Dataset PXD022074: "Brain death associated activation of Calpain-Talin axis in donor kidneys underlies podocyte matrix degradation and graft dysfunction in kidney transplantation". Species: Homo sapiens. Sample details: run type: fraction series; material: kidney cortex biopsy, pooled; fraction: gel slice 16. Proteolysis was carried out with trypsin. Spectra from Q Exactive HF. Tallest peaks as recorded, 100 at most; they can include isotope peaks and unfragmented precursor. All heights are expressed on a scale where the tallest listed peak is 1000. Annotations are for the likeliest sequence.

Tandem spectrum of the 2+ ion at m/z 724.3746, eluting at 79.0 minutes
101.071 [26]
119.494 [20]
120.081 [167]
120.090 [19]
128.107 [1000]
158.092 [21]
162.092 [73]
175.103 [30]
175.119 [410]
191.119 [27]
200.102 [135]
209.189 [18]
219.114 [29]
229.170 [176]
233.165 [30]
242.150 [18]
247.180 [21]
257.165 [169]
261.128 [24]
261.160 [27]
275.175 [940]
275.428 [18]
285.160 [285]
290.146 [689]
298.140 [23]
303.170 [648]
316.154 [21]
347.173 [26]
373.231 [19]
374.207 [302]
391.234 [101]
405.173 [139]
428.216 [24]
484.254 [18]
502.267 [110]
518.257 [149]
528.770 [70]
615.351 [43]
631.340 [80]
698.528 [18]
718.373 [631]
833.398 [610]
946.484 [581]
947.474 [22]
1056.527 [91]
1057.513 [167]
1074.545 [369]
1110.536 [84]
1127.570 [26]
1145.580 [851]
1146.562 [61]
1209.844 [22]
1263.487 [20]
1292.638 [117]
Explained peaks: 175.119 -> y1+ +R, 290.146 -> y2+ +D, 405.173 -> y3+ +D, 518.257 -> y4+ +I, 631.340 -> y5+ +I, 718.373 -> y6+ +S, 833.398 -> y7+ +D, 946.484 -> y8+ +L, 1074.545 -> y9+ +Q, 1145.580 -> y10+ +A, 1292.638 -> y11+ +F, 303.170 -> b2+ +(+42.01)-IF, 374.207 -> b3+ +A, 502.267 -> b4+ +Q, 615.351 -> b5+ +L, 158.092 -> y1-NH3+, 1056.527 -> y9-H2O+, 1057.513 -> y9-NH3+, 528.770 -> y9-H2O++, 1127.570 -> y10-H2O+, 285.160 -> b2-H2O+, 484.254 -> b4-H2O+, 128.107 -> a1+, 275.175 -> a2+, 191.119 -> internal FA-CO, 200.102 -> internal AQ, 219.114 -> internal FA, 242.150 -> internal QL, 347.173 -> internal FAQ, 428.216 -> internal AQLD, 101.071 -> Q immonium, 120.081 -> F immonium
Best candidate: (+42.01)-IFAQLDSIIDDR
Confidence: 70%